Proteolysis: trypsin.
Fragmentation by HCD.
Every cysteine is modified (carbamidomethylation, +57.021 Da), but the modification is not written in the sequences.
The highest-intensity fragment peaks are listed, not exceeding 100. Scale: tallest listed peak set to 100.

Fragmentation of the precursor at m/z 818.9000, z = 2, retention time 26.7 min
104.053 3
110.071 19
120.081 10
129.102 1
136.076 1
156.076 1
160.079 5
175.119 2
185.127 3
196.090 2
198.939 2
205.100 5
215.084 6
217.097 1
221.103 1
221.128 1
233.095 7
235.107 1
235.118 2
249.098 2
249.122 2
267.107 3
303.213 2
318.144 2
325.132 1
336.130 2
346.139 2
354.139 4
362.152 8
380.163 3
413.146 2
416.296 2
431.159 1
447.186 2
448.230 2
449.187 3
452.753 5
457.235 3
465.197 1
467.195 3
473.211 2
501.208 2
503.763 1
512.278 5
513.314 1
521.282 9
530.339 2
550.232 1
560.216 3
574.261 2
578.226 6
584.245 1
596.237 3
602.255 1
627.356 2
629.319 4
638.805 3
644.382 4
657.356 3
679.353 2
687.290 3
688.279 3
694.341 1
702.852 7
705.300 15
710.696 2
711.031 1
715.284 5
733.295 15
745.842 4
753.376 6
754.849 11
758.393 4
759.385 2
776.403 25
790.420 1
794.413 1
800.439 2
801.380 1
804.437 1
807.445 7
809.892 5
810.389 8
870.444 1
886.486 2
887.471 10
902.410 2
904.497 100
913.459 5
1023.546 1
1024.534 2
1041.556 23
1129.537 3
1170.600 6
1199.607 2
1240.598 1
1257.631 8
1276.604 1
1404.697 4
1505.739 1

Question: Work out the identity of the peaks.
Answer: 303.213: y(2) +RK, 416.296: y(3) +L, 530.339: y(4) +N, 644.382: y(5) +N, 807.445: y(6) +Y, 904.497: y(7) +P, 452.753: y(7)++, 1041.556: y(8) +H, 521.282: y(8)++, 1170.600: y(9) +E, 1257.631: y(10) +S, 629.319: y(10)++, 1404.697: y(11) +F, 702.852: y(11)++, 1505.739: y(12) +T, 753.376: y(12)++, 233.095: b(2) +MT, 380.163: b(3) +F, 467.195: b(4) +S, 596.237: b(5) +E, 733.295: b(6) +H, 745.842: b(12)++, 129.102: y(1)-H2O, 513.314: y(4)-NH3, 627.356: y(5)-NH3, 790.420: y(6)-NH3, 887.471: y(7)-NH3, 1024.534: y(8)-NH3, 1240.598: y(10)-NH3, 694.341: y(11)-NH3++, 215.084: b(2)-H2O, 362.152: b(3)-H2O, 449.187: b(4)-H2O, 578.226: b(5)-H2O, 715.284: b(6)-H2O, 205.100: a(2), 705.300: a(6), 809.892: precursor-H2O++, 810.389: precursor-NH3++, 217.097: internal-FS-H2O, 221.128: internal-TF-CO, 235.107: internal-FS, 235.118: internal-HP, 249.098: internal-EH-H2O, 249.122: internal-TF, 267.107: internal-EH, 336.130: internal-SEH-H2O, 354.139: internal-SEH, 465.197: internal-TFSE, 501.208: internal-FSEH, 758.393: internal-PYNNLR, 104.053: imm M, 110.071: imm H, 120.081: imm F, 136.076: imm Y

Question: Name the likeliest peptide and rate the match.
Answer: MTFSEHPYNNLRK
Conf.: 99%